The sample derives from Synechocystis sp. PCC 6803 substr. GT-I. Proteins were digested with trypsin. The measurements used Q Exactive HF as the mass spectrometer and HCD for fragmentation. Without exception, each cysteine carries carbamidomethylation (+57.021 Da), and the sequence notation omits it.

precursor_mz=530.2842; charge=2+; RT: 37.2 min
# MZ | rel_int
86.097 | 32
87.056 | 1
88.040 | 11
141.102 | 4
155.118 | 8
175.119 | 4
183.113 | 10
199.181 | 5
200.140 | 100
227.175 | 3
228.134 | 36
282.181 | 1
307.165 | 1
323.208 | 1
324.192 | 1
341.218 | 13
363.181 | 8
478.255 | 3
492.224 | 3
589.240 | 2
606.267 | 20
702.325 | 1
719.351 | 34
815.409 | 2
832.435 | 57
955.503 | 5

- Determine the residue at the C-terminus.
  That is arginine (R).

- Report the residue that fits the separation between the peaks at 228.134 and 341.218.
  A gap of 113.084 fits leucine or isoleucine (L/I), residue mass 113.084.

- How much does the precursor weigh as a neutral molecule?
  1058.554 Da = 2 × (m/z − 1.00728).

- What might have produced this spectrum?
  NILLNEGMR
Assignment confidence: very high

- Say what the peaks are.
  - a2, 200.140
- y7, 832.435
- b2, 228.134
- y6, 719.351
- L/I immonium, 86.097
- y5, 606.267
- b3, 341.218
- y3, 363.181
- internal IL-CO, 199.181
- y1, 175.119
- y4, 492.224
- internal IL, 227.175
- y5-NH3, 589.240
- y7-NH3, 815.409
- a1, 87.056
- b3-NH3, 324.192
- b3-H2O, 323.208
- y6-NH3, 702.325